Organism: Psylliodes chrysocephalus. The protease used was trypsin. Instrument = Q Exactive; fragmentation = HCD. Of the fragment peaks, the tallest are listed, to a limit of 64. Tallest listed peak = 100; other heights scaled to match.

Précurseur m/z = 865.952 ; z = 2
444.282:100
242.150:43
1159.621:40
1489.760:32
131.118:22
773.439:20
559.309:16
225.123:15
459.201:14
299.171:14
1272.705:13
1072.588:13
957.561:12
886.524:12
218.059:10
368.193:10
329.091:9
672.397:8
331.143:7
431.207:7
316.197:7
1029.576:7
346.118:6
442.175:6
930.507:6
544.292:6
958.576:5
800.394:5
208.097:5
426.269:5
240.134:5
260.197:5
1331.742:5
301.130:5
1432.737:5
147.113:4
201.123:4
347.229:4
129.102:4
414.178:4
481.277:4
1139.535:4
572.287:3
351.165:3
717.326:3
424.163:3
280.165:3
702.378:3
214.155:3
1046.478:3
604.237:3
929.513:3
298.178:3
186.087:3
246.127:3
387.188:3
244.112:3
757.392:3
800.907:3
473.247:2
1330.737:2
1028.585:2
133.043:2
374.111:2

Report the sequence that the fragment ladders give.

Precursor: m/z 865.952; charge: 2+; neutral mass: 1729.889 Da.

y series | from C-terminus | start H2O + H+ (19.018):
y1 147.113: +128.095 = K
y2 260.197: +113.084 = L/I
y3 347.229: +87.032 = S
y4 444.282: +97.053 = P
y5 559.309: +115.027 = D
y6 672.397: +113.088 = L/I
y7 773.439: +101.042 = T
y8 886.524: +113.085 = L/I
y9 957.561: +71.037 = A
y10 1072.588: +115.027 = D
y11 1159.621: +87.033 = S
y12 1272.705: +113.084 = L/I
y13 1432.737: +160.032 = C(+57.02)
y14 1489.760: +57.023 = G
What is left from the last y ion to MH+: 241.14 = possibly L/I + Q (order not shown)

b series, N-terminal end first, starting from the mass of a proton (1.007):
b2 242.150: +241.143 = possibly L/I + Q (order not shown)
b3 299.171: +57.021 = G
b4 459.201: +160.030 = C(+57.02)
b5 572.287: +113.086 = L/I

These steps get as far as [gap 241.143]GC(+57.02)LSDALTLDPSLK, leaving the gaps open. Each L may be isoleucine.

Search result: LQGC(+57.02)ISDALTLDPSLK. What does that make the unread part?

241.143 Da is LQ, whose residues add up to 241.143.
Whole peptide: calculated 1729.892 Da, measured 1729.889.

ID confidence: 99%
Assigned peaks: y1 147.113 | y2 260.197 | y3 347.229 | y4 444.282 | y5 559.309 | y6 672.397 | y7 773.439 | y8 886.524 | y9 957.561 | y10 1072.588 | y11 1159.621 | y12 1272.705 | y13 1432.737 | y14 1489.760 | b2 242.150 | b3 299.171 | b4 459.201 | b5 572.287 | y1-H2O 129.102 | y4-H2O 426.269 | b2-NH3 225.123 | b4-NH3 442.175 | a2 214.155 | a4 431.207 | a5 544.292 | internal QG 186.087 | internal IS 201.123 | internal GC(+57.02) 218.059 | internal PSL-H2O 280.165 | internal PSL 298.178 | internal GC(+57.02)I 331.143 | internal QGC(+57.02) 346.118 | internal ISDA 387.188 | C(cam) immonium 133.043